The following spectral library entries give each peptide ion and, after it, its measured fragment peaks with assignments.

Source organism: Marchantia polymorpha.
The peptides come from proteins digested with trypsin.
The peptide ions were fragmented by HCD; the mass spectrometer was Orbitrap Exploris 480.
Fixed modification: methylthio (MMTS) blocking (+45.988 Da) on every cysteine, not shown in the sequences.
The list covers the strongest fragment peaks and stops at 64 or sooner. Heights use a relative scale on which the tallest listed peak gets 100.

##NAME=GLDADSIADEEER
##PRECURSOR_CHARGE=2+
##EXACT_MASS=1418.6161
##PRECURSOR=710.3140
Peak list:
(130.086, 3%)
(136.075, 4%)
(143.118, 81%) a2
(147.112, 4%)
(159.076, 10%) int(DA-CO)
(171.112, 41%) b2
(173.128, 3%) int(SI-CO)
(175.119, 19%) y1
(187.071, 17%) int(DA)
(197.128, 3%)
(201.124, 3%) int(SI)
(203.066, 3%) int(DS)
(214.154, 3%)
(223.107, 4%)
(229.118, 5%) int(LD)
(258.144, 3%) a3
(274.103, 3%) int(ADS)
(286.139, 54%) b3
(298.140, 3%)
(300.154, 3%) int(LDA)
(302.098, 13%) int(DAD)
(304.161, 15%) y2
(311.171, 3%)
(312.155, 4%)
(329.181, 5%) a4
(355.160, 3%)
(357.176, 6%) b4
(371.119, 8%)
(389.129, 5%) int(DADS)
(426.197, 3%)
(433.203, 9%) y3
(451.219, 3%)
(451.708, 3%)
(454.192, 4%) b5-H2O
(456.209, 3%)
(472.203, 4%) b5
(484.202, 4%)
(541.224, 4%) b6-H2O
(544.233, 3%) y4-H2O
(559.235, 4%) b6
(562.245, 31%) y4
(657.355, 8%)
(660.246, 3%) y5-NH3
(668.840, 2%)
(677.271, 29%) y5
(731.282, 3%) y6-NH3
(748.309, 100%) y6
(794.415, 3%)
(831.373, 4%)
(842.920, 2%)
(861.393, 36%) y7
(902.409, 7%)
(930.414, 3%) y8-H2O
(948.425, 70%) y8
(1045.441, 6%) y9-H2O
(1063.451, 60%) y9
(1086.533, 4%)
(1116.476, 3%) b11
(1134.489, 31%) y10
(1171.620, 4%)
(1199.616, 5%)
(1231.505, 4%) y11-H2O
(1249.515, 34%) y11
(1336.677, 3%)
$$$$
Confidence in the match: 99%

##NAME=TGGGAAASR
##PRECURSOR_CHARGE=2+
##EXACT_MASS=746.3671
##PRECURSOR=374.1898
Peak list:
(127.050, 2%)
(129.066, 4%) int(GA)
(129.102, 5%)
(130.086, 2%)
(131.081, 49%) a2
(141.066, 7%) b2-H2O
(143.081, 4%) int(AA)
(147.112, 5%)
(154.061, 3%)
(158.092, 5%) y1-NH3
(159.076, 61%) b2
(171.076, 2%)
(172.071, 8%) int(GGG)
(175.119, 15%) y1
(183.149, 5%)
(185.092, 2%)
(186.087, 6%) int(GGA)
(198.087, 10%) b3-H2O
(199.180, 14%)
(200.102, 3%) int(GAA)
(202.616, 2%) y4^2+
(211.144, 8%)
(212.103, 2%)
(215.113, 6%)
(216.097, 9%) b3
(227.113, 2%)
(228.097, 3%)
(229.129, 2%) y5-H2O^2+
(238.134, 3%) y5^2+
(242.113, 2%)
(243.108, 5%) int(GGGA)
(245.124, 10%) y2-NH3
(255.108, 4%) b4-H2O
(257.124, 4%) int(GGAA)
(260.659, 5%)
(262.151, 9%) y2
(269.124, 2%)
(273.119, 4%) b4
(286.150, 3%) y7-H2O^2+
(298.150, 3%)
(299.134, 3%)
(300.166, 2%)
(310.175, 11%)
(314.145, 3%)
(314.661, 2%) y8-H2O^2+
(316.161, 9%) y3-NH3
(326.145, 4%) b5-H2O
(328.161, 3%)
(333.187, 27%) y3
(344.156, 3%) b5
(365.185, 4%) parent-H2O^2+
(387.197, 4%) y4-NH3
(397.182, 3%) b6-H2O
(404.224, 57%) y4
(423.259, 2%)
(475.261, 22%) y5
(520.312, 9%)
(532.283, 37%) y6
(571.294, 2%) y7-H2O
(572.278, 3%) y7-NH3
(589.304, 100%) y7
(628.316, 3%) y8-H2O
(629.301, 3%) y8-NH3
(646.325, 92%) y8
$$$$
Confidence in the match: 99%